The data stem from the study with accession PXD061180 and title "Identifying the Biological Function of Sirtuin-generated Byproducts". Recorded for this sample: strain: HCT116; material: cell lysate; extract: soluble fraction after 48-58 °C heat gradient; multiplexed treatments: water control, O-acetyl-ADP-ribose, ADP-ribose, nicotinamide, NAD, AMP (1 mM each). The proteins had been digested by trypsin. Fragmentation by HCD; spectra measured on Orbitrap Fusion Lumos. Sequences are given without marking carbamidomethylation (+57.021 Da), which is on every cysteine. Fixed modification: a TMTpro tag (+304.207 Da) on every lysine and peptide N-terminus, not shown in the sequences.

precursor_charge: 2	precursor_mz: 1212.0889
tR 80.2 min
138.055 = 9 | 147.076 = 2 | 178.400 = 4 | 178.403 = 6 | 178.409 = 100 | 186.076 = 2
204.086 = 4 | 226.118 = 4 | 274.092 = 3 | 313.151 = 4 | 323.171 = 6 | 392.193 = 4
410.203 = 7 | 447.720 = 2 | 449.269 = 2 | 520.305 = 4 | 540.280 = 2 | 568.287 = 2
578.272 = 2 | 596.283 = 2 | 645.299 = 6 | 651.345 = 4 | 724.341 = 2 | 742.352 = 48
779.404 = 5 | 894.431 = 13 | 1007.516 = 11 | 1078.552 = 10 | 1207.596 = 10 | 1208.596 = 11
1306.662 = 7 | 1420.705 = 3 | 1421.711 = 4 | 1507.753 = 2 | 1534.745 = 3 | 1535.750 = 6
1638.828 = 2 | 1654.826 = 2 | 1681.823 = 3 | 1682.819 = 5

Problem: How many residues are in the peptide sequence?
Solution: Length: 19 residues.

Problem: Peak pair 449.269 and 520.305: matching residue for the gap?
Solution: The match is alanine (A): gap 71.036, residue mass 71.037.

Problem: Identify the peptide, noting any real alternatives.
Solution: GSAMQDLAEVNNFPPQSWQ [99%]

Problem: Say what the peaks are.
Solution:
  147.076 y_1
  226.118 internal PQ
  313.151 internal PQS
  323.171 internal PPQ
  410.203 internal PPQS
  449.269 b_2
  520.305 b_3
  596.283 internal PPQSW
  645.299 y_5
  651.345 b_4
  724.341 y_6-H2O
  742.352 y_6
  779.404 b_5
  894.431 b_6
  1007.516 b_7
  1078.552 b_8
  1207.596 b_9
  1208.596 b_9 iso1
  1306.662 b_10
  1420.705 b_11
  1421.711 b_11 iso1
  1534.745 b_12
  1681.823 b_13
  1682.819 b_13 iso1

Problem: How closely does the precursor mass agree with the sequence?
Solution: Referenced to the computed m/z of 1212.0847, the error is +3.5 ppm.

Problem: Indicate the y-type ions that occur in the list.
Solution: y1, y5 and y6.